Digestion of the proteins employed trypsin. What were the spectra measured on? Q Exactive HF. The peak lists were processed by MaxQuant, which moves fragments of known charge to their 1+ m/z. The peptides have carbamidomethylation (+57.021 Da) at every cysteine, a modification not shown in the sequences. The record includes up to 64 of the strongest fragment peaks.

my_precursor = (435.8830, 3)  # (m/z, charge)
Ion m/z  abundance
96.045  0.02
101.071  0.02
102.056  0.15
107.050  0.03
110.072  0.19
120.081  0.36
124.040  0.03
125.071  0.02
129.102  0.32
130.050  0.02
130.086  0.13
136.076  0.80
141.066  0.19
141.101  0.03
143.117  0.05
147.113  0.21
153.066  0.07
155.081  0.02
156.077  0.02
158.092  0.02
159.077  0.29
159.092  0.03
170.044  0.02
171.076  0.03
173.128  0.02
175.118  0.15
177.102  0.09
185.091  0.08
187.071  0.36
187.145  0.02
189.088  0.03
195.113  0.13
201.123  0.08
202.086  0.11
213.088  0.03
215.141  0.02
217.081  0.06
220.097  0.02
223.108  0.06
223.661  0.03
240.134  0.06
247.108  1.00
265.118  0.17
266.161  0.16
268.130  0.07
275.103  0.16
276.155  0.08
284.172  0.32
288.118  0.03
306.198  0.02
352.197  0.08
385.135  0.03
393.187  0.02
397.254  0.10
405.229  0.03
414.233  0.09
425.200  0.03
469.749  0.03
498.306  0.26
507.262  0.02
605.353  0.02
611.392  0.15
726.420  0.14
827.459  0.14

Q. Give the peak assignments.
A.
| m/z | ion |
|---|---|
| 147.113 | y1 +K |
| 284.172 | y2 +H |
| 397.254 | y3 +I |
| 498.306 | y4 +T |
| 611.392 | y5 +L |
| 306.198 | y5 2+ |
| 726.420 | y6 +D |
| 827.459 | y7 +T |
| 414.233 | y7 2+ |
| 507.262 | y9 2+ +GE |
| 129.102 | y1-H2O |
| 130.086 | y1-NH3 |
| 266.161 | y2-H2O |
| 405.229 | y7-H2O 2+ |
| 469.749 | y8-H2O 2+ |
| 275.103 | b2-H2O |
| 102.056 | a1 |
| 265.118 | a2 |
| 159.077 | GE-CO internal |
| 187.071 | GE internal |
| 187.145 | LT-CO internal |
| 189.088 | TD-CO internal |
| 215.141 | LT internal |
| 217.081 | TD internal |
| 288.118 | GET internal |
| 352.197 | TIH internal |
| 110.072 | imm. H |
| 136.076 | imm. Y |

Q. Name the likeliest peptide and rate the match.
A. EYGETDLTIHK
Est. probability: 99%

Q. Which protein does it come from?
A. GMP synthase [glutamine-hydrolyzing] (BJF96_g199, A0A2J8D3U7), residues 114 to 124.